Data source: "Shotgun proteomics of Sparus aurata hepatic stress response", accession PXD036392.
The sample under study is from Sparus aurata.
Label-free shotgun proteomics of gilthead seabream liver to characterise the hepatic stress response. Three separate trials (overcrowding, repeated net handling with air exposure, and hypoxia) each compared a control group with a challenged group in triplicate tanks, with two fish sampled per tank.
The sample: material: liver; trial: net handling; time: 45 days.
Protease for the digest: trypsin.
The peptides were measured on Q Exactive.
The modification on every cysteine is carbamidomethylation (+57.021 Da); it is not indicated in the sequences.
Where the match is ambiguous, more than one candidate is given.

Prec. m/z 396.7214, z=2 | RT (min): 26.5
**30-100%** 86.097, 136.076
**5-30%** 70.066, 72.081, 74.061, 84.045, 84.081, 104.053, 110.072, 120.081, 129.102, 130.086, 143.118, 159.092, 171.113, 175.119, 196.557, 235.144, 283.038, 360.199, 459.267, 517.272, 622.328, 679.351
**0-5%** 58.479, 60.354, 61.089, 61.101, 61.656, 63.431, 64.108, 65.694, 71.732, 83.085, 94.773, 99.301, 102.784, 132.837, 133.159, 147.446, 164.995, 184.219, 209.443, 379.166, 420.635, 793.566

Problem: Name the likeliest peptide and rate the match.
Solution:
#1 LGYVNAR (confidence 98%)

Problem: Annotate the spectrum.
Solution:
immonium V 72.08
immonium L/I 86.10
immonium Y 136.08
a(2) 143.12
b(2) 171.11
y(1) 175.12
y(3) 360.20
y(4) 459.27
y(5) 622.33
y(6) 679.35

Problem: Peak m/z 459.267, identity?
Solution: m/z 459.267 = y(4); the last 4 residues (VNAR), charge 1+.